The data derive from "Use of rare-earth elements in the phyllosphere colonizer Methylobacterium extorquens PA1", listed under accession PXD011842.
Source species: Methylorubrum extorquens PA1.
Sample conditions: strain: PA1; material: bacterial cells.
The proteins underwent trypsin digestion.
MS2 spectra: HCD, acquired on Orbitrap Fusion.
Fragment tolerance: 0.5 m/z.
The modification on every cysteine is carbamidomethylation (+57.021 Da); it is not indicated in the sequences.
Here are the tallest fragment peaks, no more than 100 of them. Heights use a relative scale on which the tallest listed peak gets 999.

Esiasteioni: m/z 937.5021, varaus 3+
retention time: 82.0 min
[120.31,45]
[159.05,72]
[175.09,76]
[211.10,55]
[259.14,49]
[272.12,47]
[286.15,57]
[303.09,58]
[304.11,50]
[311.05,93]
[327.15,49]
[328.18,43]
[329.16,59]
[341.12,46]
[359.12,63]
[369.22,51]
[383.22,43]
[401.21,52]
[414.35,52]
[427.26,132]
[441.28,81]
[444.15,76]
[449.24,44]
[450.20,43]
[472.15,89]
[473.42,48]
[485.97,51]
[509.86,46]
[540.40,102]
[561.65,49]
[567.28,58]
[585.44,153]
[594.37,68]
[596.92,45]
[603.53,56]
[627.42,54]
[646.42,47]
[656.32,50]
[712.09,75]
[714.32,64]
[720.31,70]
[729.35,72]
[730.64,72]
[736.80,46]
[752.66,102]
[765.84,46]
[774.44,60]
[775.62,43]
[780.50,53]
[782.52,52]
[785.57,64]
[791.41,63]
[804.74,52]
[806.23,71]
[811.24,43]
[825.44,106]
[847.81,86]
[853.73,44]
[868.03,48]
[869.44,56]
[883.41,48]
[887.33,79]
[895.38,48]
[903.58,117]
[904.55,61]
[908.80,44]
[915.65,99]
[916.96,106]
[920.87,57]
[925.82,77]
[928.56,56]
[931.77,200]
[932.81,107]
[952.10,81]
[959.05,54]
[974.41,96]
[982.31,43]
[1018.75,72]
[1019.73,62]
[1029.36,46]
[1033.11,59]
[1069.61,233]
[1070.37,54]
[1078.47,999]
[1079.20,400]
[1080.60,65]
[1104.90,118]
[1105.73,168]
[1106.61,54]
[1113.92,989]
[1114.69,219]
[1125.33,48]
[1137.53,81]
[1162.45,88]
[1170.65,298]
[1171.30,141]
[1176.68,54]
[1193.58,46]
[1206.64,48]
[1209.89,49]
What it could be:
* ADGDLLAPGRPLTLTWDNGQGLVFKR [99%]
Modified residues: none | Molecular formula: C126H200N36O37 | Calculated mass: 2809.4875 Da | Error: -1.1 ppm | Explained intensity: 35% | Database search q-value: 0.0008 | Protein: Membrane protein insertase YidC (yidC, A9W590) | Residues: 165-190 | Organism: Methylorubrum extorquens | Precursor neutral mass: 2809.484 Da
Fragment ions: 120.31 (imm F); 175.09 (y1); 359.12 (b4); 472.15 (b5); 585.44 (b6); 656.32 (b7); 847.81 (y7); 931.77 (parent-H2O+++); 1018.75 (y9); 1078.47 (y19++); 1104.90 (y20-H2O++); 1113.92 (y20++); 1170.65 (y21++); 1176.68 (b12)